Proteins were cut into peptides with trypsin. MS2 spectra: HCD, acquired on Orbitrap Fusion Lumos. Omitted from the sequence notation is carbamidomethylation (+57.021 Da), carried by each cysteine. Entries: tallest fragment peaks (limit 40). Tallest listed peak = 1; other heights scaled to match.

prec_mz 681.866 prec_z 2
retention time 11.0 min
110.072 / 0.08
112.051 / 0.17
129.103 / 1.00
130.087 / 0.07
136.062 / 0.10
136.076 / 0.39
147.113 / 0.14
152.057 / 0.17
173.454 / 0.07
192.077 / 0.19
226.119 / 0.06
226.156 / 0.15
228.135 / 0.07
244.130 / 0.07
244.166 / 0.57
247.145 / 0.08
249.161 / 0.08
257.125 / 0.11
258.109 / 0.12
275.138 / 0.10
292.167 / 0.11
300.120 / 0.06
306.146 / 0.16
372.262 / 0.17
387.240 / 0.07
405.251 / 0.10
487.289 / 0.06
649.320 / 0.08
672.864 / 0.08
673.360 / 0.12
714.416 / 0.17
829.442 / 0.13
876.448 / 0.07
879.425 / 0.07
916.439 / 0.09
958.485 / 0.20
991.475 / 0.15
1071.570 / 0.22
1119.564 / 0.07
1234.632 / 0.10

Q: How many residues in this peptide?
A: It has 12 residues.

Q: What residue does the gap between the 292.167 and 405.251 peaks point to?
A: With a residue mass of 113.084, leucine or isoleucine (L/I) matches the gap of 113.084.

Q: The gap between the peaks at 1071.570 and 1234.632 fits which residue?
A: The step is 163.062; tyrosine (Y) has residue mass 163.063 and matches it.

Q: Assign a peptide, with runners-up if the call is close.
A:
1) KYIEDGGIDKPK, 99%

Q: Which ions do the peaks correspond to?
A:
m/z 129.103: y1-H2O
m/z 130.087: y1-NH3
m/z 136.076: Imm-Y
m/z 147.113: y1
m/z 226.156: y2-H2O
m/z 228.135: internal GGI
m/z 244.130: internal DK
m/z 244.166: y2
m/z 275.138: b2-NH3
m/z 292.167: b2
m/z 372.262: y3
m/z 387.240: b3-H2O
m/z 405.251: b3
m/z 487.289: y4
m/z 649.320: b5
m/z 672.864: parent-H2O^2
m/z 673.360: parent-NH3^2
m/z 714.416: y7
m/z 829.442: y8
m/z 876.448: b8
m/z 958.485: y9
m/z 991.475: b9
m/z 1071.570: y10
m/z 1119.564: b10
m/z 1234.632: y11

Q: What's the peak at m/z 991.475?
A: The ion b9 accounts for m/z 991.475: the first 9 residues (KYIEDGGID), charge 1+.

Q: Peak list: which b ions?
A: b2, b3, b5, b8, b9 and b10.